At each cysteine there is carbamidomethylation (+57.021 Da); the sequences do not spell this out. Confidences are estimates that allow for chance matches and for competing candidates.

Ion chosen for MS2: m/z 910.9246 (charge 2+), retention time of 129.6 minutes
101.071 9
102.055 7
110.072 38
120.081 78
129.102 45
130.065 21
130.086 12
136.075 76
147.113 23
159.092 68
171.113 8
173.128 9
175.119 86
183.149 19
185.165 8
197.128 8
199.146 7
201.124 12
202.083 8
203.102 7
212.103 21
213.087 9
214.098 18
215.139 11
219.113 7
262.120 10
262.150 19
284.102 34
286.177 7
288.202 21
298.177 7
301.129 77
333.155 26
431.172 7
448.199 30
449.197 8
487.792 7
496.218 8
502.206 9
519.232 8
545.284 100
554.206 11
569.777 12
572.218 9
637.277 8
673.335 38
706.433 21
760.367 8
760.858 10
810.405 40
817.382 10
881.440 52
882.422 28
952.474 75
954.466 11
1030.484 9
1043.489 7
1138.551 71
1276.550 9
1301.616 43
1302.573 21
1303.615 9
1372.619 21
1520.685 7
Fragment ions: 175.12 y1 +R, 262.15 y2 +S, 545.28 y4 +PW, 673.34 y5 +Q, 810.41 y6 +H, 881.44 y7 +A, 952.47 y8 +A, 1138.55 y9 +W, 569.78 y9²⁺, 1301.62 y10 +Y, 760.37 y12²⁺ +FA, 817.38 y13²⁺ +N, 301.13 b2 +WN, 448.20 b3 +F, 519.23 b4 +A, 1372.62 b11, 284.10 b2-NH3, 431.17 b3-NH3, 502.21 b4-NH3, 219.11 int. FA, 262.12 int. NF, 333.16 int. NFA, 496.22 int. NFAY, 101.07 immonium Q, 110.07 immonium H, 120.08 immonium F, 136.08 immonium Y, 159.09 immonium W
Peptide: WNFAYWAAHQPWSR isolated at M+1 (strong)
Modified residues: none | Elemental formula: C89H110N24O19 | Theoretical neutral mass: 1818.8379 Da | Taxon: Homo sapiens | Neutral mass: 1819.835 Da (M+1 peak) | Order not shown by the fragments: none

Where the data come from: The sample originates from Homo sapiens. Experimental condition: strain: primary erythroid progenitor (CFU-E) cells; material: whole cell lysate; clinical group: healthy donor; treatment: unstimulated, growth factor deprived; method: label-free LC-MS/MS, Q Exactive. Peptides were generated by digestion with trypsin. Fragmented using HCD.